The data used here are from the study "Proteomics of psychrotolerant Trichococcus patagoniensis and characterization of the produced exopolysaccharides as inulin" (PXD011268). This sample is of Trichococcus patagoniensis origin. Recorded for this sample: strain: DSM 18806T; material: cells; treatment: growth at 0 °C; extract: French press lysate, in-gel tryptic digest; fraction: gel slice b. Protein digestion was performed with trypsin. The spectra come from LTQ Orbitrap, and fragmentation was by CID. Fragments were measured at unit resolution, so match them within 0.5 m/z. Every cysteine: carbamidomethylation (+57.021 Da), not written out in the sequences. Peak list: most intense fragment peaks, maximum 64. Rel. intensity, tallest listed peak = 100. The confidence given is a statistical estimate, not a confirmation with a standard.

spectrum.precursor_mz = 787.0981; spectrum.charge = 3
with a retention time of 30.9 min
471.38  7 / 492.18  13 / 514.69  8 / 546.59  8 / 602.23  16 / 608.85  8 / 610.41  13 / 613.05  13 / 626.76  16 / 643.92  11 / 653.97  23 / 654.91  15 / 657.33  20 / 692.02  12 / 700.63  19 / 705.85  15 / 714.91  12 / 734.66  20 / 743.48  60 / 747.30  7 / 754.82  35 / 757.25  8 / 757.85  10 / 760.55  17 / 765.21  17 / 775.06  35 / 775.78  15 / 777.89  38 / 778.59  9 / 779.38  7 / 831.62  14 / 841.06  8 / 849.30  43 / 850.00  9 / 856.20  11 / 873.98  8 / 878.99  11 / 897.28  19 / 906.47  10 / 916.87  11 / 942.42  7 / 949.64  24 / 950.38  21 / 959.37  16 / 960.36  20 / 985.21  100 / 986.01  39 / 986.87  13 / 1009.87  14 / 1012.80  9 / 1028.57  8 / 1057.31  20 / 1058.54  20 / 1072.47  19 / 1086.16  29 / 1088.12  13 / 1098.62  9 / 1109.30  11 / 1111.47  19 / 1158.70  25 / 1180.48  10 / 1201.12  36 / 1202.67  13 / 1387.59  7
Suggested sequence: STDGTSILVGKNNLQNDQLTLK, highly likely
Mods: none
Elemental formula: C99H171N29O37
Theoretical neutral mass: 2358.2391 Da
Error: +14.1 ppm
Explained intensity: 26%
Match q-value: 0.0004
Source protein: Rqc2 homolog RqcH (rqcH, A0A2T5IL44)
Residues: 452-473
Organism: Trichococcus patagoniensis
Neutral mass: 2358.272 Da
Assignments: 602.23 is y5; 959.37 is y8; 1072.47 is y9; 714.91 is y12 2+; 743.48 is y13 2+; 849.30 is y15 2+; 949.64 is y17 2+; 1028.57 is y19 2+; 1086.16 is y20 2+; 775.06 is b8; 765.21 is b15 2+; 942.42 is y8-NH3; 757.25 is b8-H2O; 747.30 is a8